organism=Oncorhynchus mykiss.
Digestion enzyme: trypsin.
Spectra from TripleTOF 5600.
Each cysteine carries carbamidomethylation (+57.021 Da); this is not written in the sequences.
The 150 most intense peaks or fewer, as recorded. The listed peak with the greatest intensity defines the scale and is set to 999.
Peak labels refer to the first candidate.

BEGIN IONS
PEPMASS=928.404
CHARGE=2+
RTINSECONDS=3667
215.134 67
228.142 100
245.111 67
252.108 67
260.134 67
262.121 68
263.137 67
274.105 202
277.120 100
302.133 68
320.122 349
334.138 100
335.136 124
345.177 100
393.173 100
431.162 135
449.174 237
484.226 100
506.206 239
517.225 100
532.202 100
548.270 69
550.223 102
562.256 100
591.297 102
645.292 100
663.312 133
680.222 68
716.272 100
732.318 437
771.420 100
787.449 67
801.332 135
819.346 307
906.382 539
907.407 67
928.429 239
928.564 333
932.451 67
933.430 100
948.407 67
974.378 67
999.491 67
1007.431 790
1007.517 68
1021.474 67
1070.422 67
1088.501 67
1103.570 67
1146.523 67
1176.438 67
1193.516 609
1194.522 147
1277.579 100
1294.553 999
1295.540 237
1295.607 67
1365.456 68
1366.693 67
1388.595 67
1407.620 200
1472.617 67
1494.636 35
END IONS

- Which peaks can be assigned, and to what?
  y7 (732.32) | y8 +S (819.35) | y9 +S (906.38) | y10 +T (1007.43) | y11 +W (1193.52) | y12 +T (1294.55) | b3 +DGF (320.12) | b4 +E (449.17) | b5 +I (562.26) | b6 +T (663.31) | b13 (1407.62) | y8-H2O (801.33) | b4-H2O (431.16) | b6-H2O (645.29) | FE internal (277.12) | y11 M+1 (1194.52)

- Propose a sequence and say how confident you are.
  DGFEITWTSSPEGCGGR [high]

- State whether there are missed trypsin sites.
  Missed sites: 0.

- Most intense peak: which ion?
  The ion y12 gives the peak at m/z 1294.553; it corresponds to the last 12 residues (TWTSSPEGCGGR), charge 1+.